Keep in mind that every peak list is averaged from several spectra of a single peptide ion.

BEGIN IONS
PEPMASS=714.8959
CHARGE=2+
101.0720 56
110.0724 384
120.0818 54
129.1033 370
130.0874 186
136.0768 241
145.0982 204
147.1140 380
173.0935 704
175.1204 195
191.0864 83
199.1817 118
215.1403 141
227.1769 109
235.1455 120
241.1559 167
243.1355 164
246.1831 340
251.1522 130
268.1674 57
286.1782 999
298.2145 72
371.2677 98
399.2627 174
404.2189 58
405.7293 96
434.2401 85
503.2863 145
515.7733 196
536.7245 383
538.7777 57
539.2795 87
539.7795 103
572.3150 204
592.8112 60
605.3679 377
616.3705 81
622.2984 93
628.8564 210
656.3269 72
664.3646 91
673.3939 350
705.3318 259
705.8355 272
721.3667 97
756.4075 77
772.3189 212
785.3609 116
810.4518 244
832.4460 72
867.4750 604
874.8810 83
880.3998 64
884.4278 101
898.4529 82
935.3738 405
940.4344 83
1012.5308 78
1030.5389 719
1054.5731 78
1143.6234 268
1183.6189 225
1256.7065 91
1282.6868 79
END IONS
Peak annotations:
- immonium H, 110.0724
- y1-H2O+, 129.1033
- y1-NH3+, 130.0874
- immonium Y, 136.0768
- a2+, 145.0982
- y1+, 147.1140
- b2+, 173.0935
- LL-CO internal, 199.1817
- LL internal, 227.1769
- y2+, 246.1831
- b3-H2O+, 268.1674
- b3+, 286.1782
- ALL internal, 298.2145
- a4+, 371.2677
- b4+, 399.2627
- y8++, 405.7293
- y9++, 434.2401
- y5+, 503.2863
- y10++, 515.7733
- y11++, 572.3150
- y6+, 616.3705
- y12++, 628.8564
- y7+, 673.3939
- b7+, 756.4075
- y8+, 810.4518
- y9+, 867.4750
- y10-H2O+, 1012.5308
- y10+, 1030.5389
- b11+, 1054.5731
- y11+, 1143.6234
- b12+, 1183.6189
- y12+, 1256.7065
- b13+, 1282.6868
Suggested sequence: TALLYGHGLGAEVK (prob. 99%)
Mods: none | Formula: C65H105N17O19 | Bond coverage: 11 of 13 | Order taken from the database: T1-A2, G10-A11

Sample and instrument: Sample: Escherichia coli. Which fragmentation method? HCD.